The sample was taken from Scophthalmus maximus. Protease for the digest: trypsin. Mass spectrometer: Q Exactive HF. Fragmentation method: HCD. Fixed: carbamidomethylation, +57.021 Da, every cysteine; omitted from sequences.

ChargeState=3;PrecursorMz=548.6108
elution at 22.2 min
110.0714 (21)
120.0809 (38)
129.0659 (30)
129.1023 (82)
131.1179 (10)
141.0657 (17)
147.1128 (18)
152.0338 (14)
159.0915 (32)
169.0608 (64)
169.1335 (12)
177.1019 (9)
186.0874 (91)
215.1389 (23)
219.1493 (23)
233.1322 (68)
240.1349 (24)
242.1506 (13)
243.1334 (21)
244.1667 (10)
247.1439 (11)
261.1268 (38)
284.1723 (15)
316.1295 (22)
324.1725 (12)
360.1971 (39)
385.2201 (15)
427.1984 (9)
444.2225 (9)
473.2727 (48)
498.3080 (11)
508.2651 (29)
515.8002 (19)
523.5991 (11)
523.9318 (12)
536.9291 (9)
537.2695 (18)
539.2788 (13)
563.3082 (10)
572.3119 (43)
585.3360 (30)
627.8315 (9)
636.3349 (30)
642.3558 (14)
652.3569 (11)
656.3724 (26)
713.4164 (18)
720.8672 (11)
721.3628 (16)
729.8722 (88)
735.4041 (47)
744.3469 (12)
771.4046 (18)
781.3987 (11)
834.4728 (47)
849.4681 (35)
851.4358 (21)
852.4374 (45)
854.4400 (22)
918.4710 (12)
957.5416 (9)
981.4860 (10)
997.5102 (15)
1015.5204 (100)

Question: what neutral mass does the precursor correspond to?
1642.811 Da, found by subtracting 1.00728 from the m/z and multiplying the difference by 3.

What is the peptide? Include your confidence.
GQWEKPFDASLTHK
P(correct): 99%
Next best: -

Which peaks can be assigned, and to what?
110.0714 → imm H
120.0809 → imm F
129.1023 → y1-H2O
147.1128 → y1
159.0915 → imm W
169.0608 → b2-NH3
186.0874 → b2
215.1389 → internal-LT
284.1723 → y2
316.1295 → internal-WE
385.2201 → y3
444.2225 → internal-WEK
498.3080 → y4
508.2651 → y9^2
563.3082 → y10-H2O^2
572.3119 → y10^2
585.3360 → y5
627.8315 → y11-H2O^2
656.3724 → y6
720.8672 → y12-H2O^2
721.3628 → y12-NH3^2
729.8722 → y12^2
771.4046 → y7
918.4710 → y8
997.5102 → y9-H2O
1015.5204 → y9
Probably co-isolated: M(ox)LVVYPQTK [z=2] - b2 261.1268, b3 360.1971, y4 473.2727, y5 636.3349, y6 735.4041, y7 834.4728